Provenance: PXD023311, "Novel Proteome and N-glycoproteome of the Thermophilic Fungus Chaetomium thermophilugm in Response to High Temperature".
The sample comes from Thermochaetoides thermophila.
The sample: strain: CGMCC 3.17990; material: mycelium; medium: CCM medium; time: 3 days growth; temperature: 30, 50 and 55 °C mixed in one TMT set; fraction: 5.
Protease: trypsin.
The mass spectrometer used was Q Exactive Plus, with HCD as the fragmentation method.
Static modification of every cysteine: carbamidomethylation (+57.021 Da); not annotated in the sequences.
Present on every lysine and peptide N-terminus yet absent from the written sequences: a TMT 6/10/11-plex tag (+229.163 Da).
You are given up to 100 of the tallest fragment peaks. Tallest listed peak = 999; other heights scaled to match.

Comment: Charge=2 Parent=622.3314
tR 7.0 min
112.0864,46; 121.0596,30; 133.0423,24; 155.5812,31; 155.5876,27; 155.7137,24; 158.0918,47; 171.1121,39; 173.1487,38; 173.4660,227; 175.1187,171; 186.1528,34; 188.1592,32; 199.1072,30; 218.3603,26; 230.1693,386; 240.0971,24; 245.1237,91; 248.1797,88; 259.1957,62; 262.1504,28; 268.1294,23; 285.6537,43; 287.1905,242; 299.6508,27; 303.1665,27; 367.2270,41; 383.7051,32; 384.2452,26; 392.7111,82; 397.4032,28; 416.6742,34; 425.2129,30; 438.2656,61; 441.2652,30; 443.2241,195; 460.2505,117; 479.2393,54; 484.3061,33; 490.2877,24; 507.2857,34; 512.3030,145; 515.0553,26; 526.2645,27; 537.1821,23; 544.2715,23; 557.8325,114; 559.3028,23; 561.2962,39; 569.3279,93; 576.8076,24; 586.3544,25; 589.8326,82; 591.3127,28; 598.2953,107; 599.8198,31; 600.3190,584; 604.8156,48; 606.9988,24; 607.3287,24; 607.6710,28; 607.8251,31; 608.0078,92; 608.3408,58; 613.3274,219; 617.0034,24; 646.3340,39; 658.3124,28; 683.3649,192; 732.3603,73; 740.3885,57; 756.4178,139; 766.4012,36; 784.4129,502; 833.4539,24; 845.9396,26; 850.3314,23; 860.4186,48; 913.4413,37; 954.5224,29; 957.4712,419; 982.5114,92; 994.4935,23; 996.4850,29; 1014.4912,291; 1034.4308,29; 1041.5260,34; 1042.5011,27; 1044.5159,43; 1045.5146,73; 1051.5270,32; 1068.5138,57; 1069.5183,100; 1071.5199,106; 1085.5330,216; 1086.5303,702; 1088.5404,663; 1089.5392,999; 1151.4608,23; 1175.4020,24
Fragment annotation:
mz,ion
175.1187,y1 +R
262.1504,y2 +S
460.2505,y4 +PT
561.2962,y5 +T
732.3603,y7 +GN
860.4186,y9 +GA
957.4712,y10 +P
479.2393,y10^2
287.1905,b1 +G
384.2452,b2 +P
441.2652,b3 +G
512.3030,b4 +A
569.3279,b5 +G
683.3649,b6 +N
784.4129,b7 +T
982.5114,b9 +PT
158.0918,y1-NH3
245.1237,y2-NH3
443.2241,y4-NH3
544.2715,y5-NH3
658.3124,y6-NH3
766.4012,b7-H2O
1051.5270,b10-H2O
259.1957,a1
484.3061,a4
756.4178,a7
954.5224,a9
613.3274,parent-H2O^2
112.0864,imm R-NH3
230.1693,whole tag
Plausible peptides:
- GPGAGNTPTSR [99%]
Molecular formula: C48[13C]4H87N16[15N]O18; Monoisotopic mass: 1242.6520 Da; Precursor mass error: -3.0 ppm; Intensity explained: 37%; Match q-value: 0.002; Neutral mass: 1242.648 Da; Order not fixed by the main ion series: P8-T9